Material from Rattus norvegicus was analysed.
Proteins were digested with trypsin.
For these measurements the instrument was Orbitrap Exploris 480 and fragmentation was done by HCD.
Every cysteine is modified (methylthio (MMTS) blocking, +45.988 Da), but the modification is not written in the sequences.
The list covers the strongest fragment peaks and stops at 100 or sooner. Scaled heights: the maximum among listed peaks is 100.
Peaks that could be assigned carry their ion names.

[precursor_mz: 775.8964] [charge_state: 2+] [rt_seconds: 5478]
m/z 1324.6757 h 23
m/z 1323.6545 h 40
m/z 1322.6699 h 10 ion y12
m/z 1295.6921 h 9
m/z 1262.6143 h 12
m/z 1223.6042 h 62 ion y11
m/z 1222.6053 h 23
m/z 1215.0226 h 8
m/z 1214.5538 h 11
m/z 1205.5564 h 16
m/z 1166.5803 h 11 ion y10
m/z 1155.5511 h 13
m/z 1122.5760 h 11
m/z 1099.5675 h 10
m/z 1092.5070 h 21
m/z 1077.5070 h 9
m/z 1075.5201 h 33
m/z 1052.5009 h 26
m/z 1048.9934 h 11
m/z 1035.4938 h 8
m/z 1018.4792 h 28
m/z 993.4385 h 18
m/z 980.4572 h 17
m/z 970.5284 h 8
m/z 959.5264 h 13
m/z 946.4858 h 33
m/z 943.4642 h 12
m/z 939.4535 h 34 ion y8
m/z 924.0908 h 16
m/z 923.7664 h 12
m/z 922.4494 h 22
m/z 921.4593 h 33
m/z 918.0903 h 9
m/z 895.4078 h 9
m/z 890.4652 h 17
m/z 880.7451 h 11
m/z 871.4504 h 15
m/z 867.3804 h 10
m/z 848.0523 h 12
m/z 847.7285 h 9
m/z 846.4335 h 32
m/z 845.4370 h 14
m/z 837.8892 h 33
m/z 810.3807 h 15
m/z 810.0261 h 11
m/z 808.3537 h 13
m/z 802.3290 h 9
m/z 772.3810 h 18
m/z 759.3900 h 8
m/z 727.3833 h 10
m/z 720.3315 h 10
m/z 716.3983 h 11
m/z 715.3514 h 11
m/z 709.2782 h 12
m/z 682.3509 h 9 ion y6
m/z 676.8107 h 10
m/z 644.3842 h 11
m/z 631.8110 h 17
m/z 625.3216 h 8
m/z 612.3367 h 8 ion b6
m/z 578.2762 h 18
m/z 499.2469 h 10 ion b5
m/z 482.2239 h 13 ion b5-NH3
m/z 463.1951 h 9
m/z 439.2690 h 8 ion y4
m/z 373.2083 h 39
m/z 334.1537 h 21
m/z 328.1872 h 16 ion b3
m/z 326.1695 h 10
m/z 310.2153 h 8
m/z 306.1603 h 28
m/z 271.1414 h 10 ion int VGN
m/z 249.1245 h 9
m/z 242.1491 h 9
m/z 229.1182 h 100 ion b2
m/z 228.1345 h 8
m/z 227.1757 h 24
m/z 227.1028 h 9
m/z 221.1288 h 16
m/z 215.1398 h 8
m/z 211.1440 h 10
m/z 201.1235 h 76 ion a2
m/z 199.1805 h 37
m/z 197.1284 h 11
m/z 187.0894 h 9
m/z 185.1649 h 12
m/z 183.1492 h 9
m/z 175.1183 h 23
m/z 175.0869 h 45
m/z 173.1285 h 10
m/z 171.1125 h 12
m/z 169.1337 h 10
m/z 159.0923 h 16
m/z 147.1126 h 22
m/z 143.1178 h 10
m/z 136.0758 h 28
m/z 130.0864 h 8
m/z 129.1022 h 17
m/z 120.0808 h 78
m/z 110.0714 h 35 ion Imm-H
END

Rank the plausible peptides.
DLVGNIEQNEHAVI [99%]

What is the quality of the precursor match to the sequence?
A theoretical m/z of 775.8941 puts the error at +3.0 ppm.

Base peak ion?
The peak at m/z 229.1182 is the ion b2, which here means the first 2 residues (DL), charge 1+.

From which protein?
Macrophage mannose receptor 1 (Mrc1, D3ZD31), residues 1450 to 1463.

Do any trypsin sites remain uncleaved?
Missed sites: 0.